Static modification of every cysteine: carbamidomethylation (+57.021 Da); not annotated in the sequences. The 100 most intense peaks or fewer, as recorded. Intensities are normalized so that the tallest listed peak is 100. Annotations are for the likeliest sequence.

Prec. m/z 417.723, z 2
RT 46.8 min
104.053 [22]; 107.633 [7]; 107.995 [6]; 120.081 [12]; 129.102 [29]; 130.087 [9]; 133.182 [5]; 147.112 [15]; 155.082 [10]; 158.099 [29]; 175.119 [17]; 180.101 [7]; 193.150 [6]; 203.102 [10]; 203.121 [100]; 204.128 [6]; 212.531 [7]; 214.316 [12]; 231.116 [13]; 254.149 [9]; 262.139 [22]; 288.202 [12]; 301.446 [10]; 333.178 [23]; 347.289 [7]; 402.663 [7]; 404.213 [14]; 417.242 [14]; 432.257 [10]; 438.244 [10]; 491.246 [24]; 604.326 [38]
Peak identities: 104.053 -> Imm-M, 129.102 -> y1-H2O, 130.087 -> y1-NH3, 147.112 -> y1, 203.121 -> a2, 231.116 -> b2, 262.139 -> y2, 333.178 -> y3, 404.213 -> y4, 491.246 -> y5, 604.326 -> y6
Top hit: MVLSAADK (confidence 99%)
PTMs: none; Chemical formula: C35H63N9O12S; Calculated monoisotopic mass: 833.4317 Da; Share of listed intensity explained: 59%; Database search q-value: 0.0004; Observed mass: 833.431 Da; Order not shown by the fragments: M1-V2

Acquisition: The material is from Sus scrofa domesticus. The digesting enzyme was trypsin. How were the spectra acquired? On Q Exactive HF, using HCD.